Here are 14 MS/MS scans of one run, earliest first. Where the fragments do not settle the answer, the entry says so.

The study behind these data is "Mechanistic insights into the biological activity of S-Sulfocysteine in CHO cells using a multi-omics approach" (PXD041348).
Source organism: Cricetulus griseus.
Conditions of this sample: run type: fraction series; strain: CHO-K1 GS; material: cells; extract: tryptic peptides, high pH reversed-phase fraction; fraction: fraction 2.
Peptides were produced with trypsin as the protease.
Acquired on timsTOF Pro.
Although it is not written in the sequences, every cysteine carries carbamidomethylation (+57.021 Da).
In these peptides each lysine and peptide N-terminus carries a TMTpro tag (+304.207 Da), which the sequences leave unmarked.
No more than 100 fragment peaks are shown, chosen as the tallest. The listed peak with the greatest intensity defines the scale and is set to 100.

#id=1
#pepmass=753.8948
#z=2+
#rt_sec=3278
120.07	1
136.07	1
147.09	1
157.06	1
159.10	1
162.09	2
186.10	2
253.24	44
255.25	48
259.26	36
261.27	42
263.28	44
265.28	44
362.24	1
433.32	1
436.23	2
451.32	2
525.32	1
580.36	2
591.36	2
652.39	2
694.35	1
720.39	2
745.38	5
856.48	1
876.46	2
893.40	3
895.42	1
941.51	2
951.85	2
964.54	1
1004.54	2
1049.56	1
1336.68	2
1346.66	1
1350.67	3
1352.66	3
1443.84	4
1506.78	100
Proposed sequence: GECAGNYK (0.60); else anything else (0.40)
Explained peaks: 136.07 (imm Y), 362.24 (b1), 451.32 (y1), 745.38 (parent-NH3++), 856.48 (y5), 893.40 (b6), 1506.78 (parent)

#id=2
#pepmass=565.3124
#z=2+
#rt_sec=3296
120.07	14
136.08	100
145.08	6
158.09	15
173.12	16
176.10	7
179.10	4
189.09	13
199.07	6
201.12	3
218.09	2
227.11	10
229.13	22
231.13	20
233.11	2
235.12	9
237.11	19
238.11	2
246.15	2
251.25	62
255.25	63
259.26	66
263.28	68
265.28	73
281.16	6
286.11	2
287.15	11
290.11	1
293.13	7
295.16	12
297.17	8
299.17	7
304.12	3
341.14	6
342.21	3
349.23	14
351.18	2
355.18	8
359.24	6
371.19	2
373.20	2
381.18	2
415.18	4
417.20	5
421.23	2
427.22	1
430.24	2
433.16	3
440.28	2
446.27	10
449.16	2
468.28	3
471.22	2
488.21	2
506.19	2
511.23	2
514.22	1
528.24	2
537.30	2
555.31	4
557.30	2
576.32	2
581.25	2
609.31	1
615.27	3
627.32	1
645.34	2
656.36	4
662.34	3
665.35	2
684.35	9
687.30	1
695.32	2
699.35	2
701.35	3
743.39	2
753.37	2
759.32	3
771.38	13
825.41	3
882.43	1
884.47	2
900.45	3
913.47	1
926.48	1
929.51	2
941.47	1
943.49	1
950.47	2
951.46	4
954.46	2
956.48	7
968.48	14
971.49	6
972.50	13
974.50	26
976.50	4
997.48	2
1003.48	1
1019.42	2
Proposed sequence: YSESLAR (0.40); else anything else (0.60)
Explained peaks: 136.08 (imm Y), 158.09 (y1-NH3), 229.13 (y2-NH3), 246.15 (y2), 342.21 (y3-NH3), 359.24 (y3), 417.20 (int. SESL), 440.28 (a1), 446.27 (y4), 468.28 (b1), 537.30 (b2-H2O), 555.31 (b2), 557.30 (y5-H2O), 656.36 (a3), 662.34 (y6), 684.35 (b3), 743.39 (a4), 753.37 (b4-H2O), 771.38 (b4), 884.47 (b5)

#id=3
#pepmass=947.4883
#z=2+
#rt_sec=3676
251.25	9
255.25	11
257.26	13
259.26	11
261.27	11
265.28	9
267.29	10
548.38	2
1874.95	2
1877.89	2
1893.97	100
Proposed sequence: DGSGSESGYTTPK (0.60); else anything else (0.40)
Explained peaks: 548.38 (y2), 1893.97 (parent)

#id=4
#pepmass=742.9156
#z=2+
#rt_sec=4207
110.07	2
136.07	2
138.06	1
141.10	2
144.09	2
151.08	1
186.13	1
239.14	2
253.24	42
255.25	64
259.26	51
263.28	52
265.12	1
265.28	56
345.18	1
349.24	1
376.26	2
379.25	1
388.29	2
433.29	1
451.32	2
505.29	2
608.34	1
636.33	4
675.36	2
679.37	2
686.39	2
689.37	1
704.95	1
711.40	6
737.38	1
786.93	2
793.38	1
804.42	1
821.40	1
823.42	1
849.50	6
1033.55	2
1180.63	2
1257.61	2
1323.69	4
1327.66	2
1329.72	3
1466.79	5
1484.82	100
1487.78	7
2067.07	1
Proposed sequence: AEMPATEK (0.55); else anything else (0.45)
Explained peaks: 376.26 (b1), 451.32 (y1), 505.29 (b2), 608.34 (a3), 636.33 (b3), 804.42 (b5), 849.50 (y5), 1484.82 (parent)

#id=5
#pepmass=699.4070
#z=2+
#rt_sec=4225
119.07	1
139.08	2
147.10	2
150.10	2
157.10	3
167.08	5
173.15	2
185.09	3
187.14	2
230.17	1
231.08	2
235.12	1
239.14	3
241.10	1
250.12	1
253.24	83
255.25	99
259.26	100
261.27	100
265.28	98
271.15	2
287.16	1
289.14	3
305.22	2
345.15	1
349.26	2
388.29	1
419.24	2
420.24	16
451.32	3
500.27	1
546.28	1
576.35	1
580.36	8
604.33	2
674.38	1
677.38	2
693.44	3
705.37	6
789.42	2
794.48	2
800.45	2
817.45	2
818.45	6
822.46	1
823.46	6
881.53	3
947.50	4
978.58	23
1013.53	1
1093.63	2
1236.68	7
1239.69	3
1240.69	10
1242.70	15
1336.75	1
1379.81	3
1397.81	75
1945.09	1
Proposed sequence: DPSTIEK (0.90)
Formula: C49[13C]14H106N10[15N]4O20
Stretches of unproven order: none
Explained peaks: 305.22 (cleaved tag), 420.24 (b1), 451.32 (y1), 580.36 (y2), 604.33 (b3), 677.38 (a4), 693.44 (y3), 705.37 (b4), 794.48 (y4), 800.45 (b5-H2O), 818.45 (b5), 881.53 (y5), 947.50 (b6), 978.58 (y6), 1397.81 (parent)

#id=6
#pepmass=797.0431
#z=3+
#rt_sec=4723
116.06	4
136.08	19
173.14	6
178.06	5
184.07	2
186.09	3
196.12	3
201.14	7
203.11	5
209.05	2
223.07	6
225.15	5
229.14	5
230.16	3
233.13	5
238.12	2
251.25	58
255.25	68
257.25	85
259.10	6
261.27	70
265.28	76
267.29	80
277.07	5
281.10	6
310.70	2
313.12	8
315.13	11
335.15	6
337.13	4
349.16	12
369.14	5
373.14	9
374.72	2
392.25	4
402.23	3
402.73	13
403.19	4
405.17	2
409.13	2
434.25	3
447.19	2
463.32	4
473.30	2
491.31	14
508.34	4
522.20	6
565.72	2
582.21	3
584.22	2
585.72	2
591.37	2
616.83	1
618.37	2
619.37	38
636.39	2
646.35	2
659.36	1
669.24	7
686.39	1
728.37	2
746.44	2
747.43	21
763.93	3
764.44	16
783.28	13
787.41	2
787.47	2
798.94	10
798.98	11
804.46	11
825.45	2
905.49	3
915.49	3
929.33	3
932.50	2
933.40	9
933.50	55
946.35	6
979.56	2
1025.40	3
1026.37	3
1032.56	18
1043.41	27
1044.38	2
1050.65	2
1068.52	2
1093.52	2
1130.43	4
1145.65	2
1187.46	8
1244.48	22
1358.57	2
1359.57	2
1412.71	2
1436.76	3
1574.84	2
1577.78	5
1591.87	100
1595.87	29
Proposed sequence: SVQQGEVLGGSPYNSSCCR (0.99)
Formula: C91[13C]7H158N28[15N]2O35S2
Stretches of unproven order: S16-C17, C18-R19
Explained peaks: 136.08 (imm Y), 335.15 (y2), 392.25 (b1), 405.17 (int. GSPY), 463.32 (a2), 473.30 (b2-H2O), 491.31 (b2), 522.20 (y8++), 565.72 (y9++), 582.21 (y4), 585.72 (y10-NH3++), 619.37 (b3), 669.24 (y5), 747.43 (b4), 783.28 (y6), 804.46 (b5), 905.49 (a6), 915.49 (b6-H2O), 929.33 (y7-NH3), 933.50 (b6), 946.35 (y7), 1026.37 (y8-NH3), 1032.56 (b7), 1043.41 (y8), 1130.43 (y9), 1145.65 (b8), 1187.46 (y10), 1244.48 (y11)

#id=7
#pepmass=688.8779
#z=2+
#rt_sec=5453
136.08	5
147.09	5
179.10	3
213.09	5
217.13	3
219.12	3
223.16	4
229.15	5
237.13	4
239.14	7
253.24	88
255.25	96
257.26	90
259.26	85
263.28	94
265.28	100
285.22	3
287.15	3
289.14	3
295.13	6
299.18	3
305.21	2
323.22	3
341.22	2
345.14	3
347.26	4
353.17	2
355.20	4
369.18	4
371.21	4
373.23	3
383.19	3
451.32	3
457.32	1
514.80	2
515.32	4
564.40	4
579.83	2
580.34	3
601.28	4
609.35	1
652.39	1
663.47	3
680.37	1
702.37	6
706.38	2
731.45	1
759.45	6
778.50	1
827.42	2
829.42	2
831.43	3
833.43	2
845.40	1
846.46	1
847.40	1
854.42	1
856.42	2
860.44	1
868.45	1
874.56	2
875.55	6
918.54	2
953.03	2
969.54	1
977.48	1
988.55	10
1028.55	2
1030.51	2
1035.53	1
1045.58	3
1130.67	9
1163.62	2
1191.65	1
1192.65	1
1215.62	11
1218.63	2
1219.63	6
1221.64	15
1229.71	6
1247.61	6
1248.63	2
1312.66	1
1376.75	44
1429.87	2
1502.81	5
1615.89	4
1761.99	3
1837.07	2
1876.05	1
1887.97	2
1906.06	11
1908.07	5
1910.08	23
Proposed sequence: ARPFPDGLAE (0.65); else anything else (0.35)
Explained peaks: 305.21 (cleaved tag), 515.32 (b2-NH3), 579.83 (b8++), 601.28 (y6), 680.37 (parent-NH3++), 759.45 (b4-NH3), 845.40 (y8), 988.55 (b6), 1028.55 (b7-NH3), 1045.58 (b7), 1229.71 (b9), 1376.75 (parent)

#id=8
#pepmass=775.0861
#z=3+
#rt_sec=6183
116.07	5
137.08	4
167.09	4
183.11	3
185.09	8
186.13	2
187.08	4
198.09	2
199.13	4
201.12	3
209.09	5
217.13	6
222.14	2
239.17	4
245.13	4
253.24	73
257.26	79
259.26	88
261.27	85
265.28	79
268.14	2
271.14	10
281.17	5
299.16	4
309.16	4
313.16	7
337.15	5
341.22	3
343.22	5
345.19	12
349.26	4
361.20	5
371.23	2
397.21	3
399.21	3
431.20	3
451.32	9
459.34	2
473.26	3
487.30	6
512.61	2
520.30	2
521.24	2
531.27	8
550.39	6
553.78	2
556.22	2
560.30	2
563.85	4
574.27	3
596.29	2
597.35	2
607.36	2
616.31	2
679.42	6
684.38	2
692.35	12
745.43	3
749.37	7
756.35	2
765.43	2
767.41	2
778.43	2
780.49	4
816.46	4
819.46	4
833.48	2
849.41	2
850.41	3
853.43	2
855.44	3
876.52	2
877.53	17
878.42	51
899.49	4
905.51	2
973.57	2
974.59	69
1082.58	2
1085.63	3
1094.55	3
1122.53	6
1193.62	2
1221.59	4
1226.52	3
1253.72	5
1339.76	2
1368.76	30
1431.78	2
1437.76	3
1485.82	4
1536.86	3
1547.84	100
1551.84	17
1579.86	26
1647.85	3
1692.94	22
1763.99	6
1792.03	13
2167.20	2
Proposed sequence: SQGDGEPFVQPPTEVK (0.99)
Formula: C91[13C]14H165N21[15N]4O33
Stretches of unproven order: S1-Q2, G3-D4, P7-F8
Explained peaks: 451.32 (y1), 520.30 (b2), 550.39 (y2), 560.30 (b3-NH3), 679.42 (y3), 692.35 (b4), 749.37 (b5), 780.49 (y4), 816.46 (y12++), 877.53 (y5), 878.42 (b6), 974.59 (y6), 1085.63 (y7-NH3), 1094.55 (a8), 1122.53 (b8), 1193.62 (a9), 1221.59 (b9)

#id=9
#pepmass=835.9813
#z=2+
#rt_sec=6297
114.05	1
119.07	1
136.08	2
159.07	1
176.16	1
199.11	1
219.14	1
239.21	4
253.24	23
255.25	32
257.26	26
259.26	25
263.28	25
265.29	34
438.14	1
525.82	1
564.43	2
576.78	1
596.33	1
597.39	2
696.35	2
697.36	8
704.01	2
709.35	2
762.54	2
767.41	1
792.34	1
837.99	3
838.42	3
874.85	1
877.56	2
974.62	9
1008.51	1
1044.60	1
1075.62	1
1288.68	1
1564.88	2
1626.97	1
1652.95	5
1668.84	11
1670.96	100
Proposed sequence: NYDPDVVLK (0.65); else anything else (0.35)
Explained peaks: 136.08 (imm Y), 697.36 (b3), 762.54 (y4), 877.56 (y5), 974.62 (y6), 1008.51 (b6), 1670.96 (parent)

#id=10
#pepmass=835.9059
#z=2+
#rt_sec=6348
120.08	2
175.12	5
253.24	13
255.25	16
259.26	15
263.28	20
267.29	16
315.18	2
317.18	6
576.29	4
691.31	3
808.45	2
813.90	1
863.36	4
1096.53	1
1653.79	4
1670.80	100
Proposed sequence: QFLDGDDWTNR (0.90)
Formula: C67[13C]7H108N18[15N]2O24
Stretches of unproven order: Q1-D4, G5-D6, W8-N10
Explained peaks: 120.08 (imm F), 175.12 (y1), 576.29 (y4), 691.31 (y5), 808.45 (b4), 863.36 (y7), 1670.80 (parent)

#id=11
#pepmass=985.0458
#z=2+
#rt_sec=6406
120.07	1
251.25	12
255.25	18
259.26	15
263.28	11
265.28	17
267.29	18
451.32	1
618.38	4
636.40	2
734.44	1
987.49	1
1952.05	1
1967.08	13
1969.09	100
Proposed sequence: ALEPVQFEDGQK (0.80); else anything else (0.20)
Explained peaks: 451.32 (y1), 618.38 (b3), 636.40 (y3), 1969.09 (parent)

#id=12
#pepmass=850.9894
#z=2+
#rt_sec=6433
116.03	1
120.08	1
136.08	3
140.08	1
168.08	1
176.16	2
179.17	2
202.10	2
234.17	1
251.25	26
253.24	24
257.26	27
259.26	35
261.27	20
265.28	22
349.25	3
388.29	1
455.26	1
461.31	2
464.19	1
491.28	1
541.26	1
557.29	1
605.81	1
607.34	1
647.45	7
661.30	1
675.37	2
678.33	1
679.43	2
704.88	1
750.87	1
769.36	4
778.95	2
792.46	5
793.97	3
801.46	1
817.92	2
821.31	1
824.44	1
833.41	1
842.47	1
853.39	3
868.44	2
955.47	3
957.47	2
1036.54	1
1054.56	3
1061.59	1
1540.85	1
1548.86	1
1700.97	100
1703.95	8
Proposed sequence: GEYDVSVPKV (0.85); else anything else (0.15)
Formula: C65[13C]14H127N13[15N]4O23
Stretches of unproven order: G1-E2, Y3-D4, P8-K9
Explained peaks: 136.08 (imm Y), 491.28 (b2), 647.45 (y3), 769.36 (b4), 792.46 (b9++), 842.47 (parent-NH3++), 868.44 (b5), 955.47 (b6), 1036.54 (b7-H2O), 1700.97 (parent)

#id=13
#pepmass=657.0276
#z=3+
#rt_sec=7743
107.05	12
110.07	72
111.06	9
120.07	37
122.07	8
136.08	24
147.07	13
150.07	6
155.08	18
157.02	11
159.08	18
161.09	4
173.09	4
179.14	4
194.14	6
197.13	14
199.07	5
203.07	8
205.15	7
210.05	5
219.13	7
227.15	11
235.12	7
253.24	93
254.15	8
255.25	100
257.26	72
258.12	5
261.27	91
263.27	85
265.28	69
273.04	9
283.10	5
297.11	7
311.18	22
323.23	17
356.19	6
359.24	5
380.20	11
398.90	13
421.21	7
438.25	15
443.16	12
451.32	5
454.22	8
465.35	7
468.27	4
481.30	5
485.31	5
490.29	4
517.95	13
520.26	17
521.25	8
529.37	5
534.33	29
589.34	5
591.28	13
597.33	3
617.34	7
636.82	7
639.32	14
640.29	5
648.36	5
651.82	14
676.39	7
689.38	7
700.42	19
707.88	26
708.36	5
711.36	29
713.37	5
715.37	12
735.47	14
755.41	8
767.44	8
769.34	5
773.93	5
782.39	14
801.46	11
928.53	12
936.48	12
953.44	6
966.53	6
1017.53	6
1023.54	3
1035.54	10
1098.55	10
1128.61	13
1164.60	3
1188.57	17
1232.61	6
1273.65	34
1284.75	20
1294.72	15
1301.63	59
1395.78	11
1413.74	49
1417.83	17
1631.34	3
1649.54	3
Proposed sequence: not identified

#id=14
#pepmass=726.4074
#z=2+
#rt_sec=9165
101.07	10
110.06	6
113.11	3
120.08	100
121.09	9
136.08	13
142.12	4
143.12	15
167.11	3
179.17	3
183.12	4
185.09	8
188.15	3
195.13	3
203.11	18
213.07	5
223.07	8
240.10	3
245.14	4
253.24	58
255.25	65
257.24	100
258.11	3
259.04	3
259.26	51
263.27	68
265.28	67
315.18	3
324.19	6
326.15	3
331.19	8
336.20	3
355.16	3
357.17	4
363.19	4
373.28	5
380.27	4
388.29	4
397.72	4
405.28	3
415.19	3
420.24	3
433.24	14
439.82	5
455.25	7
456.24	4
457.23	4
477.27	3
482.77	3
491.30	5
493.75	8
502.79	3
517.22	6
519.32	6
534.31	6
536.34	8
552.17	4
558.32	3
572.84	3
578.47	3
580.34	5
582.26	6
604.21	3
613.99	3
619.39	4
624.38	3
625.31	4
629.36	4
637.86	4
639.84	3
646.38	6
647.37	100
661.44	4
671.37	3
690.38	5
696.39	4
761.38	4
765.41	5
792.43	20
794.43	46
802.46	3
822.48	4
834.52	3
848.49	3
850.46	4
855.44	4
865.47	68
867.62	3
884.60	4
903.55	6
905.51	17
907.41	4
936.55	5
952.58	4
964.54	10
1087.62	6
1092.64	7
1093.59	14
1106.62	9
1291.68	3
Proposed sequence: DVQFAVEQVL (0.98)
Formula: C60[13C]7H107N13[15N]2O20
Stretches of unproven order: Q8-L10
Explained peaks: 101.07 (imm Q), 120.08 (imm F), 420.24 (b1), 456.24 (int. VEQV), 519.32 (b2), 629.36 (b3-H2O), 647.37 (b3), 794.43 (b4), 865.47 (b5), 936.55 (a6), 964.54 (b6), 1093.59 (b7)